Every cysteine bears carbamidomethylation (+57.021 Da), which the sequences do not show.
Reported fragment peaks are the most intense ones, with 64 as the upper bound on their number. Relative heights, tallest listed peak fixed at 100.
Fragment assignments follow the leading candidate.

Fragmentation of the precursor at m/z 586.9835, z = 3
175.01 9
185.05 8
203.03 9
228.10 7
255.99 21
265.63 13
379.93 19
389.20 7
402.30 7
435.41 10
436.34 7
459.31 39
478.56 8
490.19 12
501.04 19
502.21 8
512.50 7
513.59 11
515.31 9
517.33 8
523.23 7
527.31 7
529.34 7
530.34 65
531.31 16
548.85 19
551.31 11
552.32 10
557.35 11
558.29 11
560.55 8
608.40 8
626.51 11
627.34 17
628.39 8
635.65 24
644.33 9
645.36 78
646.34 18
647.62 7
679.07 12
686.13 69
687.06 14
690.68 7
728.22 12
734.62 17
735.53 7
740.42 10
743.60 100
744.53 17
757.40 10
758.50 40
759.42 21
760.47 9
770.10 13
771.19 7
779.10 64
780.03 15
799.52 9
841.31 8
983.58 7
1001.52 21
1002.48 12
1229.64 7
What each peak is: 402.30: y3 +RVK; 459.31: y4 +G; 530.34: y5 +A; 265.63: y5++; 645.36: y6 +D; 758.50: y7 +L; 379.93: y7++; 501.04: y9++ +LE; 635.65: y11++ +LR; 686.13: y12++ +T; 743.60: y13++ +D; 779.10: y14++ +A; 203.03: b2 +DS; 389.20: b4 +AD; 490.19: b5 +T; 1001.52: b9; 1229.64: b11 +LD; 757.40: b14++ +AGR; 228.10: y2-H2O; 627.34: y6-H2O; 740.42: y7-H2O; 435.41: y8-H2O++; 626.51: y11-H2O++; 734.62: y13-H2O++; 770.10: y14-H2O++; 185.05: b2-H2O; 175.01: a2; 548.85: b10-H2O++ or y15+++; 531.31: y5 isotope; 646.34: y6 isotope; 1002.48: b9 isotope
Proposed sequence: DSADTLRLELDAGRVK - confident
Chemical formula: C73H127N23O27; Calculated monoisotopic mass: 1757.9272 Da; Mass error: +0.8 ppm; Intensity explained: 70%; Backbone bonds with an ion: 11 of 15; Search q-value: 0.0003; Residues whose order the peaks leave open: D1-S2, L6-R7, L8-E9, V15-K16

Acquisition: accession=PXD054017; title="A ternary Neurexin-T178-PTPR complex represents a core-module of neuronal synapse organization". Species in the dataset: Mus musculus and Rattus norvegicus. Sample details: material: brain membrane fraction; treatment: affinity purification with anti-NRX1-3; method: Orbitrap Elite, CID top10. enzyme=trypsin. Fragment m/z values are accurate only to about 0.5.